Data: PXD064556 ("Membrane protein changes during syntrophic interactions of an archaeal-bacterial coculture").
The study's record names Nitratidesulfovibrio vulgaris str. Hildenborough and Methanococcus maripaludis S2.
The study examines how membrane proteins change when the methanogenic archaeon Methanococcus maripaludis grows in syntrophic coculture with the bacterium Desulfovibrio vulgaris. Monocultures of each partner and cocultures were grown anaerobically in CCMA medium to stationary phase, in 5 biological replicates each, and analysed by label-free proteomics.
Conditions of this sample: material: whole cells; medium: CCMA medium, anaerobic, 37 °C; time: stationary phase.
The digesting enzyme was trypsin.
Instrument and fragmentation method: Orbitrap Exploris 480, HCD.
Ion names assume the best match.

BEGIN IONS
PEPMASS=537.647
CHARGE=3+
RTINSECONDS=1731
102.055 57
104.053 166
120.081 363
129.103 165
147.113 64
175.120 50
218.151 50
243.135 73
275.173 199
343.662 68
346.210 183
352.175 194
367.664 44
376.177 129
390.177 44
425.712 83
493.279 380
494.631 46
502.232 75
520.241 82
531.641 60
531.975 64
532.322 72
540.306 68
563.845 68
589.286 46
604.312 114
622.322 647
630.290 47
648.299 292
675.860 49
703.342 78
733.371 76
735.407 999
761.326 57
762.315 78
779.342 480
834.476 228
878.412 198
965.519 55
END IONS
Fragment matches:
| m/z | ion |
|---|---|
| 102.055 | a1 |
| 104.053 | imm. M |
| 175.120 | y1 |
| 494.631 | y12(3+) |
| 531.641 | prec-H2O(3+) |
| 531.975 | prec-NH3(3+) |
| 532.322 | y4 |
| 540.306 | b9(2+) |
| 563.845 | y9(2+) |
Candidate peptides:
  EAQRPLRLDMLLR (confidence 90%)
Elemental formula: C69H123N23O19S
Theoretical neutral mass: 1609.9086 Da
Explained intensity: 10%
Bonds covered: 4 of 12
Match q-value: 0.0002
Source protein: Ribonuclease R (rnr, Q728Y5)
Protein positions: 25-37
Neutral mass: 1609.919 Da
Looks chimeric with: FDKEQMVIEFAGAK [z=3] - y1 147.113, y2 218.151, y3 275.173, y4 346.210, y5 493.279, b4 520.241, y6 622.322, b5 648.299, y7 735.407, b6 779.342, y8 834.476, b7 878.412